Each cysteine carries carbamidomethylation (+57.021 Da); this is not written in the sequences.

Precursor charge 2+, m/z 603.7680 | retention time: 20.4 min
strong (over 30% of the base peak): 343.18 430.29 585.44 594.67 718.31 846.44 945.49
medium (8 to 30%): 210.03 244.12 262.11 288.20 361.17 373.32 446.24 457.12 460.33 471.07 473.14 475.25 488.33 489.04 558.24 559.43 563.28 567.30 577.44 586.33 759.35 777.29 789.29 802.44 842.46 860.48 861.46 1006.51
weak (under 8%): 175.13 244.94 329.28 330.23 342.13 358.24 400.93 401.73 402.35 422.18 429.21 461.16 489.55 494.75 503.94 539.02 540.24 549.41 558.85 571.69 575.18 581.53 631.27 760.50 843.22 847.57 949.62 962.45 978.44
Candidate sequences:
#1 CTVGACQPSAR	confident
Mods: only the fixed ones
Precursor mass error: -5.5 ppm
Matched intensity: 52%
Cleavages seen: 7 of 10
From protein: H(+)-exporting diphosphatase (AB1Y20_008172, A0AB34ITG5)
Protein's organism: Prymnesium parvum
Neutral mass: 1205.521 Da
Ions assigned:
* 846.44 = y8
* 430.29 = y4
* 594.67 = p-H2O++
* 718.31 = y6
* 945.49 = y9
* 343.18 = b3-H2O
* 262.11 = b2
* 361.17 = b3
* 777.29 = b7
* 759.35 = b7-H2O
* 558.24 = y5
* 789.29 = y7
* 244.12 = b2-H2O
* 473.14 = y9++
* 760.50 = b7-H2O isotope
* 540.24 = y5-H2O
* 847.57 = y8 isotope
* 175.13 = y1
* 631.27 = b6-H2O

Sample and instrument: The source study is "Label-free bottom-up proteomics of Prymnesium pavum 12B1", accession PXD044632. Taxonomy: Prymnesium parvum. The sample: strain: 12B1; material: lyophilized cell pellet; extract: tryptic peptides (urea/SDS lysate). The enzyme used for digestion was trypsin. Setup: Orbitrap Fusion, CID. Expect fragment mass errors of up to 0.5 m/z.